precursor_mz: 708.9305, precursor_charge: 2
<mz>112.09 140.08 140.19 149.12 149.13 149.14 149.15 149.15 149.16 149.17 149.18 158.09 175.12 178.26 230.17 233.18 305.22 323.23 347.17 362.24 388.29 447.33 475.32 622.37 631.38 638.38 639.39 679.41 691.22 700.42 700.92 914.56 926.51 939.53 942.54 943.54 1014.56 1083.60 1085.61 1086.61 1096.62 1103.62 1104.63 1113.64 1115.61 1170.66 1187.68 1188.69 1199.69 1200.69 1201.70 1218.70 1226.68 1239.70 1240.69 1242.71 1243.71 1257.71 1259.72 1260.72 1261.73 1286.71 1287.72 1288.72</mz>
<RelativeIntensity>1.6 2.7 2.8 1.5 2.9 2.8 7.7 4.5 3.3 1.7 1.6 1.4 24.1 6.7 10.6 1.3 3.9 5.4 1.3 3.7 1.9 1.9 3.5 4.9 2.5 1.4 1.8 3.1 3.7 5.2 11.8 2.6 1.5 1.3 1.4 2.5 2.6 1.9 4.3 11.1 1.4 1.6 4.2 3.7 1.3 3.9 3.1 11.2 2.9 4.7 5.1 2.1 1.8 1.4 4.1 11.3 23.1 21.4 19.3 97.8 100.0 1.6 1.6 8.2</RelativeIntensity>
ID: [TMTpro]-GIYK[TMTpro]GDR (confidence 90%)
Elemental formula: C51[13C]14H107N13[15N]4O17
Calculated monoisotopic mass: 1415.8382 Da
Error: +5.8 ppm
Bonds covered: 5 of 6
Source protein: Transmembrane emp24 domain-containing protein 2 (Tmed2, Q9R0Q3)
Position in protein: 68-74
Ions assigned: 175.12 = y1, 347.17 = y3, 942.54 = y5, 362.24 = b1, 475.32 = b2, 638.38 = b3, 158.09 = y1-NH3, 447.33 = a2, 112.09 = immonium R-NH3, 305.22 = tag ion

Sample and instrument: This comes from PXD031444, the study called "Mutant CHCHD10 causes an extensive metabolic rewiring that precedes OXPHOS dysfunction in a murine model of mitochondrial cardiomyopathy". Species of origin: Mus musculus. Sample conditions: material: heart. Digestion protease: trypsin. The spectra come from Orbitrap Fusion Lumos, and fragmentation was by HCD.